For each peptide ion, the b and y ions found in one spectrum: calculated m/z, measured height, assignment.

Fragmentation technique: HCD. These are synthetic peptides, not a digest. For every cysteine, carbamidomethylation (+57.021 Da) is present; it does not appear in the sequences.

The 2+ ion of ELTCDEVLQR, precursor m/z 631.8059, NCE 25
175.119 26 y1+
243.134 30 b2+
303.178 39 y2+
344.182 8 b3+
416.262 65 y3+
460.219 31 y7++
504.212 2 b4+
510.743 100 y8++
515.330 32 y4+
567.285 7 y9++
619.239 3 b5+
644.373 32 y5+
748.282 3 b6+
759.400 70 y6+
847.350 4 b7+
919.430 55 y7+
960.434 2 b8+
1020.478 70 y8+

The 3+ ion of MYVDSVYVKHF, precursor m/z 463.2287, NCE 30
166.086 100 y1+
295.111 14 b2+
303.145 63 y2+
347.190 13 y5++
396.724 4 y6++
431.240 27 y3+
440.240 16 y7++
497.753 20 y8++
530.309 18 y4+
547.287 27 y9++
628.819 11 y10++
693.372 46 y5+
792.440 10 y6+
879.472 15 y7+
994.499 26 y8+
1093.568 3 y9+

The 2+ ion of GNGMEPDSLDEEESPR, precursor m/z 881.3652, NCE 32
172.072 5 b2+
175.119 2 y1+
229.093 19 b3+
272.172 6 y2+
359.204 9 y3+
360.134 2 b4+
488.246 5 y4+
489.176 2 b5+
617.289 8 y5+
637.281 16 y11++
746.332 15 y6+
861.358 19 y7+
974.443 8 y8+
1061.475 22 y9+
1176.501 10 y10+
1273.554 100 y11+
1402.597 13 y12+
1533.637 1 y13+

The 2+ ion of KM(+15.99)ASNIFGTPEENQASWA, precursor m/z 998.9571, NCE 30
276.134 53 y2+
347.175 6 b3+
363.166 12 y3+
434.203 11 y4+
548.250 13 b5+
562.262 5 y5+
661.334 56 b6+
676.305 3 y6+
718.330 6 b13++
782.359 27 b14++
805.348 3 y7+
808.402 52 b7+
817.878 18 b15++
861.392 6 b16++
865.424 16 b8+
966.471 100 b9+
1031.443 43 y9+
1132.491 3 y10+
1189.512 3 y11+
1192.567 9 b11+
1321.609 7 b12+
1435.652 3 b13+

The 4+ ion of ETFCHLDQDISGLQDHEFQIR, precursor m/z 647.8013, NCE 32
175.119 11 y1+
231.098 3 b2+
288.203 3 y2+
415.219 8 y6++
416.262 4 y3+
472.733 3 y7++
536.762 7 y8++
563.330 26 y4+
593.304 9 y9++
621.815 30 y10++
630.272 2 b10++
665.331 100 y11++
684.336 7 y17+++
692.373 13 y5+
721.873 17 y12++
737.680 2 y18+++
779.386 11 y13++
786.703 4 y19+++
829.432 15 y6+
843.416 2 y14++
900.929 4 y15++
903.367 3 b7+
944.458 17 y7+
957.471 3 y16++
1013.434 4 b17++
1026.001 3 y17++
1072.517 8 y8+
1146.452 5 b9+
1242.623 2 y10+
1329.655 2 y11+

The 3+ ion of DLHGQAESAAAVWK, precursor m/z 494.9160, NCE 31
147.113 19 y1+
276.132 4 b5++
287.671 4 y5++
311.651 5 b6++
323.190 2 y6++
333.192 100 y2+
366.177 29 b3+
366.706 2 y7++
376.172 5 b7++
419.688 9 b8++
423.199 16 b4+
432.261 36 y3+
455.207 3 b9++
503.298 64 y4+
551.257 66 b5+
574.335 96 y5+
622.294 79 b6+
645.372 41 y6+
732.404 74 y7+
751.337 34 b7+
838.369 15 b8+
861.446 6 y8+
909.406 8 b9+
980.443 5 b10+
1051.480 3 b11+

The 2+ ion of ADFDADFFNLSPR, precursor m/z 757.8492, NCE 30
175.119 8 y1+
187.071 33 b2+
272.172 49 y2+
334.140 31 b3+
359.204 89 y3+
449.167 56 b4+
472.288 25 y4+
520.204 18 b5+
586.331 56 y5+
635.231 13 b6+
733.399 94 y6+
782.299 7 b7+
880.468 86 y7+
929.368 3 b8+
995.495 100 y8+
1066.532 78 y9+
1156.495 3 b10+
1181.559 66 y10+
1328.627 12 y11+

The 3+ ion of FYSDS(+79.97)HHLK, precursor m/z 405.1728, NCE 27
147.113 79 y1+
199.132 5 y3++
260.197 37 y2+
267.661 10 y4++
311.139 24 b2+
351.160 14 y5++
397.256 35 y3+
452.190 100 y7++
533.721 77 y8++
701.313 7 y5+
816.340 9 y6+
903.372 15 y7+

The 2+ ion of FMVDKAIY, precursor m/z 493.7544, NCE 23
182.081 35 y1+
279.116 42 b2+
295.165 3 y2+
354.700 1 y6++
378.185 3 b3+
420.220 3 y7++
494.297 22 y4+
609.324 18 y5+
621.307 3 b5+
692.344 15 b6+
708.393 100 y6+
805.428 37 b7+
839.433 19 y7+

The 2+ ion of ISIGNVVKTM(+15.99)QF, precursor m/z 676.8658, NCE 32
166.086 33 y1+
201.123 74 b2+
294.145 22 y2+
371.229 6 b4+
441.180 12 y3+
542.228 17 y4+
584.340 8 b6+
670.323 73 y5+
769.391 100 y6+
868.460 26 y7+
982.503 21 y8+
1039.524 67 y9+
1152.608 8 y10+
1239.640 11 y11+

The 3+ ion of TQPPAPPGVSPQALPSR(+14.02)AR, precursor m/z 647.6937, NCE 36
175.119 9 y1+
230.114 24 b2+
246.156 1 y2+
505.299 6 y9++
548.815 5 y10++
598.349 1 y11++
600.358 7 y5+
626.860 8 y12++
675.386 57 y13++
723.912 100 y14++
759.431 35 y15++
807.957 58 y16++
848.462 7 b17++
856.484 52 y17++
1009.590 3 y9+
1096.622 4 y10+
1349.765 2 y13+

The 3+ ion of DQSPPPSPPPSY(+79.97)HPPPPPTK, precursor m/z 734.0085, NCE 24
244.093 31 b2+
331.125 24 b3+
709.315 7 b7+
746.355 52 y13++
789.871 3 y14++
838.398 24 y15++
886.924 69 y16++
935.450 100 y17++
978.966 38 y18++